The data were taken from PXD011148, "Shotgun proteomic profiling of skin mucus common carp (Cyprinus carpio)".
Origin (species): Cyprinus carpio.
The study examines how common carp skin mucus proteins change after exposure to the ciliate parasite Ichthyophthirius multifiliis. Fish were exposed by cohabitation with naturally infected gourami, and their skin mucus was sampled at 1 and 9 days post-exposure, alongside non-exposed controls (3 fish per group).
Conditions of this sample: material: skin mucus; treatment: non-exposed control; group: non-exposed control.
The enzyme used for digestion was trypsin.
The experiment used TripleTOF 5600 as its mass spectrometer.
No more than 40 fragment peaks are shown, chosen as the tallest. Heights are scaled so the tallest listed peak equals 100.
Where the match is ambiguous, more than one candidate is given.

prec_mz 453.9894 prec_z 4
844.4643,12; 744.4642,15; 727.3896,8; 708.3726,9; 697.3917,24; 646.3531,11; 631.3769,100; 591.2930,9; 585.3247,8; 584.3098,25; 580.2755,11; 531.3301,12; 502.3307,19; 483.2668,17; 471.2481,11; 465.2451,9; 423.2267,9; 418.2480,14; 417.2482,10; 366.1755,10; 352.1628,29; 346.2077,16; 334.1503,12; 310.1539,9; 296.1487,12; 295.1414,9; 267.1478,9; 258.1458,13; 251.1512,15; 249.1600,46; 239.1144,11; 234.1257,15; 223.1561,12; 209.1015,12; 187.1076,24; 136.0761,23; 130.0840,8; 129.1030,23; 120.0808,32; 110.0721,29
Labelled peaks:
ion	m/z
Imm-H	110.0721
Imm-F	120.0808
y1-H2O	129.1030
y1-NH3	130.0840
a2	187.1076
y2-NH3	258.1458
b3-H2O	334.1503
y3	346.2077
b3	352.1628
int(HLD)	366.1755
b4	465.2451
y4	483.2668
b5	580.2755
y5	584.3098
y6	697.3917
b6	708.3726
y7	844.4643
Proposed peptide: DVHLDKNFFLTHAQK (99%)
Modifications: none | Formula: C83H125N23O23 | Monoisotopic mass: 1811.9319 Da | Error: -1.9 ppm | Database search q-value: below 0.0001 | Observed mass: 1811.928 Da | Residues whose order the peaks leave open: D1-H3, N7-F8, A13-K15